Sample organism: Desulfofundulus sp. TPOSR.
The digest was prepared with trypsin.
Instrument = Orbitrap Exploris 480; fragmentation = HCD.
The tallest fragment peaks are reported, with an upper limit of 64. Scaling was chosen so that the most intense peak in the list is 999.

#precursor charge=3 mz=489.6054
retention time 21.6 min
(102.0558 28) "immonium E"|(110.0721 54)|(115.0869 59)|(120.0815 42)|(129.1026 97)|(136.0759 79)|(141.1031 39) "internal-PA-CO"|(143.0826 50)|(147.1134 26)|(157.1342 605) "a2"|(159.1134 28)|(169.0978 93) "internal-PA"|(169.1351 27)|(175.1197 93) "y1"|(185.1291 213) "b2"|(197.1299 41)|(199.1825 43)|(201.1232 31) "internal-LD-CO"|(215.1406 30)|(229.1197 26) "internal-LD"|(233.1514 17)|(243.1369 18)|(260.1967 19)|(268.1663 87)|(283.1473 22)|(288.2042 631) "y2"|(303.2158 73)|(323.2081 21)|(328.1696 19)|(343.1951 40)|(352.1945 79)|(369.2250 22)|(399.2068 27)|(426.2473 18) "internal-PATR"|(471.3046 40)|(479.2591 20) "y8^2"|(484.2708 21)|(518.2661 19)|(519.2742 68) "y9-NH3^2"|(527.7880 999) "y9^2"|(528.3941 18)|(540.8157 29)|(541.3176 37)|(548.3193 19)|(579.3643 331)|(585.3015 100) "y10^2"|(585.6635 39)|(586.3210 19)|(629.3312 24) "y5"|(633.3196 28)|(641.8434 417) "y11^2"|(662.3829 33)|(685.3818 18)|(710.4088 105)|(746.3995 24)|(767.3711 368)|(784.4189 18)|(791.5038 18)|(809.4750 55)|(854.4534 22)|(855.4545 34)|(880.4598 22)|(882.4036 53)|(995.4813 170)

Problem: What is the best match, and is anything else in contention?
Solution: AILDPATRPEDLR
P(correct): 99%
Next best: none found

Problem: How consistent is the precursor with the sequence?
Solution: The theoretical value, m/z 489.6036, yields a relative error of +3.7 ppm.

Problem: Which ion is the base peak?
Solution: m/z 527.7880 is due to y9^2, that is, the last 9 residues (PATRPEDLR), charge 2+.

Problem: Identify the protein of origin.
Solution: Riboflavin biosynthesis protein RibBA (ribBA, A0A1M6KFX9, Desulfofundulus thermosubterraneus), residues 111 to 123.